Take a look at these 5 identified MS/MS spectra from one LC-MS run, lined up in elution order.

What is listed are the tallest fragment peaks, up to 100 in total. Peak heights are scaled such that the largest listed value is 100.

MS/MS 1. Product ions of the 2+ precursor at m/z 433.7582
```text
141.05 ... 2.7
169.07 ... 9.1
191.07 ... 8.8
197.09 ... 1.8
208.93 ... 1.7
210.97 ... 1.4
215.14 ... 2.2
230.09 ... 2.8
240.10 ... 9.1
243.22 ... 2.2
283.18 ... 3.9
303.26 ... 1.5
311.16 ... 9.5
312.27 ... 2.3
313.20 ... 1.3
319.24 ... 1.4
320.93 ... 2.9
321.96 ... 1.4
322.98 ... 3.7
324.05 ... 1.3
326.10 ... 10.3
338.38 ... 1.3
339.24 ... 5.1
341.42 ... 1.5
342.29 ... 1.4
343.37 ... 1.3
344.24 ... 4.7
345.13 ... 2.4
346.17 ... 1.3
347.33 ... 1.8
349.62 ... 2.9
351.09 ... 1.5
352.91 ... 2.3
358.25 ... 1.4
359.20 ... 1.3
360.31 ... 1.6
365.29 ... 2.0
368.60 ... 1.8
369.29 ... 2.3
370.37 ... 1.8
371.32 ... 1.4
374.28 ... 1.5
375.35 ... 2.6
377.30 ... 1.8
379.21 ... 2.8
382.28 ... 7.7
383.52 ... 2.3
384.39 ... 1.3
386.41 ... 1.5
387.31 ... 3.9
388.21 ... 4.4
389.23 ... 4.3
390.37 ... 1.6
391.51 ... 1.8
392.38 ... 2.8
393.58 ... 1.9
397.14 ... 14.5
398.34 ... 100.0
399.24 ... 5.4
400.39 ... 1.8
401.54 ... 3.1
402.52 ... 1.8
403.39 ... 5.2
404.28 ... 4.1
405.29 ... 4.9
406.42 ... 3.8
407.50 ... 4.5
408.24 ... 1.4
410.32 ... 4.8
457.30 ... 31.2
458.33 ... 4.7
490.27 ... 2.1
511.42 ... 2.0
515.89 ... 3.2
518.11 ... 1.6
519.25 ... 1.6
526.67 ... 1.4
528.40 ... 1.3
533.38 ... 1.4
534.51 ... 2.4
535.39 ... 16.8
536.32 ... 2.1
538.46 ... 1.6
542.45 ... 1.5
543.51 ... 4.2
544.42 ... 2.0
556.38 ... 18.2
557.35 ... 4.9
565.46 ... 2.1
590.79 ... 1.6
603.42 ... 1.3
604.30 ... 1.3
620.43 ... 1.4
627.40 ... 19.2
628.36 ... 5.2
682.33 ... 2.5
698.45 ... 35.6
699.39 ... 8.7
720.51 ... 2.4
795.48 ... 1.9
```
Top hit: APAAVPAAAK (very high)
Matched peaks: 398.34 y(9)²⁺, 698.45 y(8), 457.30 y(5), 627.40 y(7), 556.38 y(6), 311.16 b(4), 169.07 b(2), 240.10 b(3), 699.39 y(8) M+1, 382.28 a(5), 628.36 y(7) M+1, 557.35 y(6) M+1, 410.32 b(5), 458.33 y(5) M+1, 283.18 a(4), 141.05 a(2), 720.51 b(9)

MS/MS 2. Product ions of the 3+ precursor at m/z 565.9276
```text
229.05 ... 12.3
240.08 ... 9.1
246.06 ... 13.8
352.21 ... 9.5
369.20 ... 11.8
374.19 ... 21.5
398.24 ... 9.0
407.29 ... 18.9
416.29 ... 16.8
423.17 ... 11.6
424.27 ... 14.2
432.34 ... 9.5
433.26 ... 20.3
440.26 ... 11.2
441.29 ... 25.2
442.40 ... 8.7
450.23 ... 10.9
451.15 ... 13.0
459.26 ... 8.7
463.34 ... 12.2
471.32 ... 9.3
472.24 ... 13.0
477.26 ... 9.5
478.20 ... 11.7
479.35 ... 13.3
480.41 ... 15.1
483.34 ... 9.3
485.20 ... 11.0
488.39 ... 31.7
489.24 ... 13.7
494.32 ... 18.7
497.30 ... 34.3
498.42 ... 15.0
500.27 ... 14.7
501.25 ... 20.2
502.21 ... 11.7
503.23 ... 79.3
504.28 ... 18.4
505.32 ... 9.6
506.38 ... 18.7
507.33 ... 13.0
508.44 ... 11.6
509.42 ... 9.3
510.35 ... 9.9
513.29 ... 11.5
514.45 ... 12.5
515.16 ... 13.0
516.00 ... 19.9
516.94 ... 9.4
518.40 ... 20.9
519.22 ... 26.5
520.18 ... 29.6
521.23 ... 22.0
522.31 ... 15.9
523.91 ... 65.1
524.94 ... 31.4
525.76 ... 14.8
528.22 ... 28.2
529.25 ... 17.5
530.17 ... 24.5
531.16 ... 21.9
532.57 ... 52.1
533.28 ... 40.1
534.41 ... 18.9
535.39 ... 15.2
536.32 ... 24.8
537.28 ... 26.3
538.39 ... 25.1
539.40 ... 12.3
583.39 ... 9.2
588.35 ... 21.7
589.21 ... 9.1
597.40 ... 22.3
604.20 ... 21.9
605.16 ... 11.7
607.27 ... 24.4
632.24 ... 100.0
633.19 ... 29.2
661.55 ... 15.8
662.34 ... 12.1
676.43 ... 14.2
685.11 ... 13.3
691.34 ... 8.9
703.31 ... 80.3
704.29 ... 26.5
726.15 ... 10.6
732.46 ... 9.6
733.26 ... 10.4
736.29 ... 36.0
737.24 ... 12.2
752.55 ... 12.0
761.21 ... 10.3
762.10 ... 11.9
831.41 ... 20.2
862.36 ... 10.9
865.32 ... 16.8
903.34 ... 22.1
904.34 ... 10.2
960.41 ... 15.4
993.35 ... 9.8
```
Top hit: GHNGQLEEQAEEQAR (very high)
Matched peaks: 632.24 y(5), 703.31 y(6), 503.23 y(4), 523.91 b(10)-H2O²⁺, 532.57 b(10)²⁺, 736.29 b(7), 497.30 b(9)²⁺, 488.39 b(9)-H2O²⁺, 633.19 y(5) M+1, 704.29 y(6) M+1, 607.27 b(6), 597.40 b(11)²⁺, 374.19 y(3), 433.26 b(8)²⁺, 831.41 y(7), 504.28 y(4) M+1, 416.29 y(7)²⁺, 865.32 b(8), 960.41 y(8), 246.06 y(2), 737.24 b(7) M+1, 485.20 y(4)-H2O, 993.35 b(9)

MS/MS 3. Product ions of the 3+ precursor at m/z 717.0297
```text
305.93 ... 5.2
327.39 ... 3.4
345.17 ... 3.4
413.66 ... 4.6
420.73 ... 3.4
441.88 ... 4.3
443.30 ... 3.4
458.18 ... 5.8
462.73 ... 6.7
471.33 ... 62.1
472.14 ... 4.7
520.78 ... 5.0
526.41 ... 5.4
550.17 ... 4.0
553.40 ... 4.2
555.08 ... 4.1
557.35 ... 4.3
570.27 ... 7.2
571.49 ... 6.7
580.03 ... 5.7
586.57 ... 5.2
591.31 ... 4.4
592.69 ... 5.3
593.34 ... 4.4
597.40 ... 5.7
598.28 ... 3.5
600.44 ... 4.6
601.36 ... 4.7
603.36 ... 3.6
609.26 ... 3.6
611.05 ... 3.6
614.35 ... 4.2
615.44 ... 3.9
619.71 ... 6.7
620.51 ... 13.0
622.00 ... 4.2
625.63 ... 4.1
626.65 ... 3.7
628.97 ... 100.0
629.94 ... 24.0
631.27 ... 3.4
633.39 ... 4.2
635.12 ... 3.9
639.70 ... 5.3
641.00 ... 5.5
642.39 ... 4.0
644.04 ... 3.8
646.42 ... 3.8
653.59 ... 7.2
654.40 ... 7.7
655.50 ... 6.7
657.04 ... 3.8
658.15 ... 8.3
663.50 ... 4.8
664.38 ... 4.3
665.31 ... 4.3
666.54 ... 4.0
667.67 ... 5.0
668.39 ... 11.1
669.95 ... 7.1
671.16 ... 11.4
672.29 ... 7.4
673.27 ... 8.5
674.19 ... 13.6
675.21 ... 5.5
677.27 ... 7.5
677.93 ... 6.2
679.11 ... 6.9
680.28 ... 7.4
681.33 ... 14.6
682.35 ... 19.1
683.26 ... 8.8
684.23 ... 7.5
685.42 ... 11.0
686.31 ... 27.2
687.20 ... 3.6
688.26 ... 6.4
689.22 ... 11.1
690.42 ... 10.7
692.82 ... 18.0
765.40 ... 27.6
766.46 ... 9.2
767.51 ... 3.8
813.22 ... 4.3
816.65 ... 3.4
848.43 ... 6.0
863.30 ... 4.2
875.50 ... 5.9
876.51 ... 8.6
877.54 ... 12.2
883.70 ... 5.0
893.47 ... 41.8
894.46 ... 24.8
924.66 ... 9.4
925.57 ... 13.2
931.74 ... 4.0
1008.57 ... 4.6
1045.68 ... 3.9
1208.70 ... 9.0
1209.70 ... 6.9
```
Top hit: RARPESEDVTDQPAATHIR (very high)
Matched peaks: 628.97 b(11)²⁺, 471.33 b(8)²⁺, 893.47 y(8), 765.40 y(7), 894.46 y(8) M+1, 692.82 b(12)²⁺, 668.39 y(6), 766.46 y(7) M+1, 1208.70 y(11), 876.51 y(8)-NH3, 1209.70 y(11) M+1, 597.40 y(5), 526.41 y(4), 1008.57 y(9)

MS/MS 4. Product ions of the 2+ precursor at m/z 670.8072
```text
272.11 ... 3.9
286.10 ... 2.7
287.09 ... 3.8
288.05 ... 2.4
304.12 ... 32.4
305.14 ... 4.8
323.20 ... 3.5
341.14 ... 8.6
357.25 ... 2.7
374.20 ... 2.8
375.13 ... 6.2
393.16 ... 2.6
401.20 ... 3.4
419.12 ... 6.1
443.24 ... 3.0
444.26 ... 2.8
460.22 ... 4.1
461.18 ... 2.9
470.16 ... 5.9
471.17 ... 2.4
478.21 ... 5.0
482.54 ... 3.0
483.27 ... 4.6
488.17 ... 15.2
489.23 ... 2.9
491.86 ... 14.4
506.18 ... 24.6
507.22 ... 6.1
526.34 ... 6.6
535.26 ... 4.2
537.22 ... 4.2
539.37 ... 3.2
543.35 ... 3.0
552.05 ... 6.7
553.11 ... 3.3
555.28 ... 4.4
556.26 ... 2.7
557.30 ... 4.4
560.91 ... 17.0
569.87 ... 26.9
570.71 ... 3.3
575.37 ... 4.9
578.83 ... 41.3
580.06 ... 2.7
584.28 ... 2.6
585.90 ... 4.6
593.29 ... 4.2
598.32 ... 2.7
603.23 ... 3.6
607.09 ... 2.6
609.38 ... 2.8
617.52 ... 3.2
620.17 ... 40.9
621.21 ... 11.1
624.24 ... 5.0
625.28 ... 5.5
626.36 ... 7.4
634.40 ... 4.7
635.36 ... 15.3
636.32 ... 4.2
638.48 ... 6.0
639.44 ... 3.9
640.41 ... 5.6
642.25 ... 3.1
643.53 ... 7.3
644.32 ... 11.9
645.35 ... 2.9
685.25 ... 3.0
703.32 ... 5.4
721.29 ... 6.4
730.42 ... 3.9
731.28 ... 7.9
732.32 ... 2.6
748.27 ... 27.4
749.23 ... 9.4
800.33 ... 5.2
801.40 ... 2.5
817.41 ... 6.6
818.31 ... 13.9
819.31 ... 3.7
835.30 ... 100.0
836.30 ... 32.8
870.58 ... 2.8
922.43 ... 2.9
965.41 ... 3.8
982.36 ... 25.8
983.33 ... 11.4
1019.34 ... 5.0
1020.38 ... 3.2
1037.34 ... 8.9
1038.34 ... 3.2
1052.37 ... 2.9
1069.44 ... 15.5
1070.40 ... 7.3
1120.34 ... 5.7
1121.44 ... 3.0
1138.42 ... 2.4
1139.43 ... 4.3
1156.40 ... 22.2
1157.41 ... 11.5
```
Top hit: ALSSFSQNSDER (very high)
Matched peaks: 835.30 y(7), 578.83 y(10)²⁺, 620.17 y(5), 836.30 y(7) M+1, 304.12 y(2), 748.27 y(6), 569.87 y(10)-H2O²⁺, 982.36 y(8), 506.18 y(4) or b(5), 1156.40 y(10), 1069.44 y(9), 635.36 y(11)²⁺, 488.17 b(5)-H2O or y(4)-H2O, 491.86 y(8)²⁺, 818.31 b(8)-NH3 or y(7)-NH3, 1157.41 y(10) M+1, 983.33 y(8) M+1, 621.21 y(5) M+1, 749.23 y(6) M+1, 1037.34 b(10), 341.14 b(4)-H2O, 731.28 y(6)-NH3, 1070.40 y(9) M+1, 721.29 b(7), 419.12 y(3), 703.32 b(7)-H2O, 1019.34 b(10)-H2O, 478.21 a(5), 1139.43 y(10)-NH3, 593.29 b(6), 272.11 b(3), 287.09 y(2)-NH3, 603.23 y(5)-NH3, 1038.34 b(10) M+1, 1052.37 y(9)-NH3, 922.43 b(9), 286.10 y(2)-H2O, 732.32 y(6)-NH3 M+1

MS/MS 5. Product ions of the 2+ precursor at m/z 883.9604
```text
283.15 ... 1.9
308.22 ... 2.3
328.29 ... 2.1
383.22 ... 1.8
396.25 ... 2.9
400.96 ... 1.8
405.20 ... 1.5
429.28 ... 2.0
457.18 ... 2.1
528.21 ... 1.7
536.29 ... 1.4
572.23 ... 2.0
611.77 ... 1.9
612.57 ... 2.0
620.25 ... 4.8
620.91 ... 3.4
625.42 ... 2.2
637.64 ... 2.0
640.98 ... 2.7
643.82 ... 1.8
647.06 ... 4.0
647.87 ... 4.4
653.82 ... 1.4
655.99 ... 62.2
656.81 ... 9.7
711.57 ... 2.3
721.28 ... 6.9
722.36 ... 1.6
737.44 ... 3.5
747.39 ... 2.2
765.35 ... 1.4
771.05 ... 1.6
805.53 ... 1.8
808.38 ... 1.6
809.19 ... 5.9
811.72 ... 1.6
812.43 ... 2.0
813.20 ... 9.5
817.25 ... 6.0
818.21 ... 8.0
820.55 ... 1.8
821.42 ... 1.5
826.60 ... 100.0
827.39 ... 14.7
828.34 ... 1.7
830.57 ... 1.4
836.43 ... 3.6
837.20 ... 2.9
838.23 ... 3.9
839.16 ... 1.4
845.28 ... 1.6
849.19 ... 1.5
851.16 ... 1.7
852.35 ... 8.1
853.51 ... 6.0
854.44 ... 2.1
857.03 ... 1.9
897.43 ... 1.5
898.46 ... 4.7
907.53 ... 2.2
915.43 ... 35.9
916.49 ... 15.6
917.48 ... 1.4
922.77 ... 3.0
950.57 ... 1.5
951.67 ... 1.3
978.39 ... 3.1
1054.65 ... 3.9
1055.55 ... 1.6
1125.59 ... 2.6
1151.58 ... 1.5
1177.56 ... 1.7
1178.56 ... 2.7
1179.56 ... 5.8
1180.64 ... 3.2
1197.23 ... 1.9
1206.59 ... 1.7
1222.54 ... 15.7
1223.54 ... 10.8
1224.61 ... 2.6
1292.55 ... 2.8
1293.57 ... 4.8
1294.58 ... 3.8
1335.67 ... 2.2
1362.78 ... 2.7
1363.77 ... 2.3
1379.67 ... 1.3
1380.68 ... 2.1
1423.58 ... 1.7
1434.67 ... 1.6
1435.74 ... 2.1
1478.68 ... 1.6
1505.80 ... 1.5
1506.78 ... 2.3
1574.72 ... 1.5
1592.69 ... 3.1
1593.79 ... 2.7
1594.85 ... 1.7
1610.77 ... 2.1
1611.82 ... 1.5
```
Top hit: DLVEAPARPASANAAASR (very high)
Matched peaks: 826.60 y(17)²⁺, 655.99 y(14)²⁺, 915.43 y(10), 1222.54 y(13)-NH3, 916.49 y(10) M+1, 1223.54 y(13)-NH3 M+1, 852.35 b(8), 818.21 y(9), 620.25 y(13)²⁺, 1293.57 y(14)-NH3, 898.46 y(10)-NH3, 1294.58 y(14)-NH3 M+1, 1592.69 b(17), 1178.56 b(12), 1593.79 b(17) M+1, 1125.59 y(12)-NH3, 1335.67 a(14), 625.42 b(6), 747.39 y(8), 328.29 b(3), 572.23 y(6)-NH3

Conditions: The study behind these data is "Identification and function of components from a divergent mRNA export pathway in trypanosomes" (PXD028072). The specimen is from Trypanosoma cruzi Dm28c. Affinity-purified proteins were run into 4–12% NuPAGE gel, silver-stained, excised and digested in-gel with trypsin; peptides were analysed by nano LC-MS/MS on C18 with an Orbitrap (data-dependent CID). Sample details: strain: Dm28c; genotype: wild type. Digest: trypsin. The data come from LTQ Orbitrap XL ETD. Low-resolution MS/MS; allow 0.5 m/z on fragment masses.